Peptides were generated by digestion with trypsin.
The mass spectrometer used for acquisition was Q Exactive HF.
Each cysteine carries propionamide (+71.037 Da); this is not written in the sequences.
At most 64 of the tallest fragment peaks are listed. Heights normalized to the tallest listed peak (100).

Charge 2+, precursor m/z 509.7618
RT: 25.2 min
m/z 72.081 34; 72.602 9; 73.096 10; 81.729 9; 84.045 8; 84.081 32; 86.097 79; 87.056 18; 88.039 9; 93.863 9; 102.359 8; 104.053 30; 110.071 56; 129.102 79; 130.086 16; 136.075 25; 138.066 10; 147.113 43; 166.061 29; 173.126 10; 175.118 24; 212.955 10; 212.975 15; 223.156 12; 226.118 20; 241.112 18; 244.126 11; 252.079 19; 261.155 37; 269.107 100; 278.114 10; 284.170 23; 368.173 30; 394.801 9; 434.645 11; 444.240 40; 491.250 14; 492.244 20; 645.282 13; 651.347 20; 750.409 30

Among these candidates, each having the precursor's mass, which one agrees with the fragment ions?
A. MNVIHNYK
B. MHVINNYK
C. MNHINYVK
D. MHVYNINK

D fits best.

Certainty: confident, 99%
Fragment ions: 72.081 is Imm-V | 84.081 is Imm-K-NH3 | 86.097 is Imm-L/I | 87.056 is Imm-N | 104.053 is Imm-M | 110.071 is Imm-H | 129.102 is y1-H2O | 130.086 is y1-NH3 | 136.075 is Imm-Y | 147.113 is y1 | 241.112 is a2 | 244.126 is y2-NH3 | 261.155 is y2 | 269.107 is b2 | 278.114 is int YN | 368.173 is b3 | 444.240 is y7++ | 645.282 is b5 | 651.347 is y5 | 750.409 is y6